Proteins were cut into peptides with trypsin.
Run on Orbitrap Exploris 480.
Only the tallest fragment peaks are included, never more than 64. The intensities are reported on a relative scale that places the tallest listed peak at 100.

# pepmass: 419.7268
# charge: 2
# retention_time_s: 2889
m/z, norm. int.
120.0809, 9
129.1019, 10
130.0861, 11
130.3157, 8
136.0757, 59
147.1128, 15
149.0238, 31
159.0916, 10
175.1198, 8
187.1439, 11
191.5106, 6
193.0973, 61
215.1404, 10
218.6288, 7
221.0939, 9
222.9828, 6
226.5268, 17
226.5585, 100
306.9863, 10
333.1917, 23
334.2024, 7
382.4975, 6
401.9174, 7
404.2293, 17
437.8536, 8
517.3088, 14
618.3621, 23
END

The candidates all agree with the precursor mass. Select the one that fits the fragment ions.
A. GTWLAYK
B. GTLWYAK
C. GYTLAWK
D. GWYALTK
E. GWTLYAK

Option C, GYTLAWK. The b and y ion matches total 1 for A, 1 for B, 6 for C, 1 for D and 1 for E.

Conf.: secure
Peak annotations: 129.1019 y1-H2O+; 130.0861 y1-NH3+; 136.0757 immonium Y; 147.1128 y1+; 159.0916 immonium W; 187.1439 TL-CO internal; 193.0973 a2+; 215.1404 TL internal; 221.0939 b2+; 333.1917 y2+; 404.2293 y3+; 517.3088 y4+; 618.3621 y5+